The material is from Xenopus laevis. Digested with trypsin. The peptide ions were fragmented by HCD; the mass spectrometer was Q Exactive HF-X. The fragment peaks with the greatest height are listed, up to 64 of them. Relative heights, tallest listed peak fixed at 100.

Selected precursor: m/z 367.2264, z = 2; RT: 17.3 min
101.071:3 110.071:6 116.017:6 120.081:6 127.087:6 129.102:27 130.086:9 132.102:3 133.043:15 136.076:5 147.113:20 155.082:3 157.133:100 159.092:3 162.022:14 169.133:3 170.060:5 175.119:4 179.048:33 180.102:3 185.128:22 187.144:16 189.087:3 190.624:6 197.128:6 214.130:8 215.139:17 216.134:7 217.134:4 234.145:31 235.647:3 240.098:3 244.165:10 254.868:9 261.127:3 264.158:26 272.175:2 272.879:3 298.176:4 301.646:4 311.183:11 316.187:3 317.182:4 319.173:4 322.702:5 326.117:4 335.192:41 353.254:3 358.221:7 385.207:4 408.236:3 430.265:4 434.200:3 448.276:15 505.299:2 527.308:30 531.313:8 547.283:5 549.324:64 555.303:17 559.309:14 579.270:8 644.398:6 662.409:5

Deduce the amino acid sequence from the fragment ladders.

The precursor's neutral mass is 732.438 Da, given m/z 367.2264 and charge 2+.

y ladder (C-terminus first), start = water + proton (19.018):
y1 147.113: +128.095 = K
y2 234.145: +87.032 = S
y3 335.192: +101.047 = T
y4 448.276: +113.084 = L/I
y5 549.324: +101.048 = T
y6 662.409: +113.085 = L/I
From the last y ion to the whole peptide (MH+): 71.04 = A

The matching peptide is ALTLTSK; 732.438 Da is its calculated mass. These steps cannot tell L from I.

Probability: 99%
Assignments: {"y1": 147.113, "y2": 234.145, "y3": 335.192, "y4": 448.276, "y5": 549.324, "y6": 662.409, "b2": 185.128, "y1-H2O": 129.102, "y1-NH3": 130.086, "y2-H2O": 216.134, "y3-H2O": 317.182, "y4-H2O": 430.265, "y5-H2O": 531.313, "y6-H2O": 644.398, "y6-H2O 2+": 322.702, "a2": 157.133, "p-H2O 2+": 358.221, "int(LT-CO)": 187.144, "int(TS)": 189.087, "int(LT-H2O)": 197.128, "int(LT)": 215.139, "int(TLT-H2O)": 298.176, "int(TLT)": 316.187}